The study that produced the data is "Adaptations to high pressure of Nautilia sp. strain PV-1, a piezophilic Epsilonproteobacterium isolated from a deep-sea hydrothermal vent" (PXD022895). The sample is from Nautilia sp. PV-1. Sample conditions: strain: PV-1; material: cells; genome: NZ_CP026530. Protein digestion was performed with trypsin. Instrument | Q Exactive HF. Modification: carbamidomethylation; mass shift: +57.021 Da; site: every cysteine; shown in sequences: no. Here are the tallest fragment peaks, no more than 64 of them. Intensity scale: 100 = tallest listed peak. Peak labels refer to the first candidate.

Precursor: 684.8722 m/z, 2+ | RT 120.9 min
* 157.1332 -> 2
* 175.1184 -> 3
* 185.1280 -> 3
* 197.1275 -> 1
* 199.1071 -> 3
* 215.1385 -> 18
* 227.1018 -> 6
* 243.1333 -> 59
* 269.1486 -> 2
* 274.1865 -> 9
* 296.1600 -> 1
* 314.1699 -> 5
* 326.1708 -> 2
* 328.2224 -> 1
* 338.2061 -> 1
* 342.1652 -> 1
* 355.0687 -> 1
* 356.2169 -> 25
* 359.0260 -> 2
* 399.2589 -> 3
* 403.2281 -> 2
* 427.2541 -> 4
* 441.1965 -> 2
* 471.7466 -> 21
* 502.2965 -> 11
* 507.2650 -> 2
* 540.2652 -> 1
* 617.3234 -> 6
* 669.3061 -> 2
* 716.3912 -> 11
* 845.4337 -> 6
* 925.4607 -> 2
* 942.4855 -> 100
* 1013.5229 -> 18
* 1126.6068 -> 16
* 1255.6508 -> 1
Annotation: 175.1184 [y1], 274.1865 [y2], 403.2281 [y3], 502.2965 [y4], 617.3234 [y5], 716.3912 [y6], 845.4337 [y7], 942.4855 [y8], 471.7466 [y8++], 1013.5229 [y9], 507.2650 [y9++], 1126.6068 [y10], 1255.6508 [y11], 243.1333 [b2], 356.2169 [b3], 427.2541 [b4], 925.4607 [y8-NH3], 338.2061 [b3-H2O], 215.1385 [a2], 328.2224 [a3], 399.2589 [a4], 157.1332 [int(LA-CO)], 185.1280 [int(LA)], 199.1071 [int(PE-CO)], 227.1018 [int(PE)], 296.1600 [int(ELA-H2O)], 314.1699 [int(ELA)], 326.1708 [int(PEV)], 441.1965 [int(PEVD)], 540.2652 [int(PEVDV)], 669.3061 [int(PEVDVE)]
Sequence: LELAPEVDVEVR
Reliability: 99%
Modified residues: none | Molecular formula: C60H101N15O21 | Theoretical neutral mass: 1367.7296 Da | Mass error: +0.1 ppm | Share of listed intensity explained: 98% | Bonds covered: 11 of 11 | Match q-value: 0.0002 | Precursor neutral mass: 1367.730 Da | Order not shown by the fragments: none